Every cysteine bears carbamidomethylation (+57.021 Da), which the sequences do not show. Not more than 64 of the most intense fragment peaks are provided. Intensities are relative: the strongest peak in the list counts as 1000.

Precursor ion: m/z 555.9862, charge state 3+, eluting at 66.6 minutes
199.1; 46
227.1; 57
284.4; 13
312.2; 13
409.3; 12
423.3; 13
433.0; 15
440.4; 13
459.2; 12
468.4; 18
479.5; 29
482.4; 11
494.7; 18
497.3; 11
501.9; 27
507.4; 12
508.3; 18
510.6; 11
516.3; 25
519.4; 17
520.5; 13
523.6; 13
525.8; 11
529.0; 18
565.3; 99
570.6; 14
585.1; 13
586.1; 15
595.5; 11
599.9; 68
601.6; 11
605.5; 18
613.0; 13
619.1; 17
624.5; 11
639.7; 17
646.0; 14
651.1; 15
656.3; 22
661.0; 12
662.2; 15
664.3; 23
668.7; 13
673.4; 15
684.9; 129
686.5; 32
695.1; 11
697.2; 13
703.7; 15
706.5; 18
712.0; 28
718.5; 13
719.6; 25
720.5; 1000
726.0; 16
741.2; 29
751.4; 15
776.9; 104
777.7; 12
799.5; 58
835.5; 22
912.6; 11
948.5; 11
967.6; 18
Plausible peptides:
1. ILAGILHLGNVGFAS[Formyl]R	85%
Modified residues: formylation on S15
Explained intensity: 63%
Bond coverage: 8 of 15
Observed mass: 1664.937 Da
Peak labels:
227.1 → b(2)
501.9 → b(10)++
565.3 → y(5)
599.9 → y(11)++
656.3 → y(12)++
664.3 → y(6)
684.9 → y(13)++
720.5 → y(14)++
776.9 → y(15)++
835.5 → y(8)

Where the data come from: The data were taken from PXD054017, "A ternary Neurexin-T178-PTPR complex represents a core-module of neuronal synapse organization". The study covers Mus musculus and Rattus norvegicus. Protease for the digest: trypsin. Fragmentation technique: CID. The fragment scans are low resolution (about ±0.5 m/z).